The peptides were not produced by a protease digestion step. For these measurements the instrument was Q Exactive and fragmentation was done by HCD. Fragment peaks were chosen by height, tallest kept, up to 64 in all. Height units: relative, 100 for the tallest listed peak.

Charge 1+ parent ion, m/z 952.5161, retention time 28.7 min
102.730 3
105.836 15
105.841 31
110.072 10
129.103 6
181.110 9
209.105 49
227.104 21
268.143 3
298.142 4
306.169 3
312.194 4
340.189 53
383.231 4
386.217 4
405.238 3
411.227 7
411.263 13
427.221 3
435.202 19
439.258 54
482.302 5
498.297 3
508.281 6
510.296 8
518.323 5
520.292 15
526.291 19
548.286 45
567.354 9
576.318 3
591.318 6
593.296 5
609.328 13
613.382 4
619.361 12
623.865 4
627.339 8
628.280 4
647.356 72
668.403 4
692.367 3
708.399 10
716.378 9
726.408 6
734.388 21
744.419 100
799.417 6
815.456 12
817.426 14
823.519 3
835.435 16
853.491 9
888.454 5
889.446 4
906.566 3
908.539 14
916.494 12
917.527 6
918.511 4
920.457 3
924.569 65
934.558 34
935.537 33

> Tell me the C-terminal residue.
That is valine (V).

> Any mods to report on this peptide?
No, none to report.

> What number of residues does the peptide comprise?
9 residues in total.

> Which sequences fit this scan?
1) HAPEIVSTV (prob. 99%)

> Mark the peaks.
306.169: y3; 405.238: y4; 518.323: y5; 744.419: y7; 815.456: y8; 209.105: b2; 435.202: b4; 548.286: b5; 647.356: b6; 734.388: b7; 835.435: b8; 726.408: y7-H2O; 716.378: b7-H2O; 817.426: b8-H2O; 181.110: a2; 520.292: a5; 619.361: a6; 227.104: internal PE; 298.142: internal APE; 340.189: internal PEI; 411.227: internal APEI; 439.258: internal PEIV; 526.291: internal PEIVS; 627.339: internal PEIVST; 110.072: immonium H

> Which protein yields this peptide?
Histone-lysine N-methyltransferase SETD2 (SETD2, Q9BYW2), residues 1026 to 1034.

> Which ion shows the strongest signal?
It is y7 at m/z 744.419: the last 7 residues (PEIVSTV), charge 1+.

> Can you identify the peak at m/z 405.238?
m/z 405.238 represents y4, namely the last 4 residues (VSTV), charge 1+.

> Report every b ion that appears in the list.
b2, b4, b5, b6, b7 and b8.